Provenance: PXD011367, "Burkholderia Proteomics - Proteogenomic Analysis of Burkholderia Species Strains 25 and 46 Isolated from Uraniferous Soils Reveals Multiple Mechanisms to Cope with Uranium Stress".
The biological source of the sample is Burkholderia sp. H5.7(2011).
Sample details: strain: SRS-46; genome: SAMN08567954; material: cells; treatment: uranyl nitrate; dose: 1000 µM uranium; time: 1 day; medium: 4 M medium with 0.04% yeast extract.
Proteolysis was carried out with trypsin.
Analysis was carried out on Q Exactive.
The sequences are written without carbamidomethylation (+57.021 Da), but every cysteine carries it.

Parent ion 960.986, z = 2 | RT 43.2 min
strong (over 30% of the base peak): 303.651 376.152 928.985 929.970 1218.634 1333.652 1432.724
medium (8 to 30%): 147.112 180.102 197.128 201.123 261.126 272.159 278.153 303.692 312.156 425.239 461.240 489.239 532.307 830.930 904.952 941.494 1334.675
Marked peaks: 147.112: y1, 278.153: y2, 1218.634: y11, 1333.652: y12, 1432.724: y13, 830.930: y15^2, 261.126: b2, 376.152: b3, 489.239: b4, 197.128: b2-64, 312.156: b3-64, 425.239: b4-64, 461.240: a4, 928.985: precursor-64^2, 201.123: int TV
Plausible peptides:
1) LM(+15.99)DIVDPTDKTVDALMK	90%
Modified residues: oxidation on M2; Theoretical neutral mass: 1919.9584 Da; Intensity explained: 71%; Protein match: Small ribosomal subunit protein uS10 (rpsJ, A0A081V0Y7); Neutral mass: 1919.957 Da; Residues the ladder does not order: L1-M2, P7-L15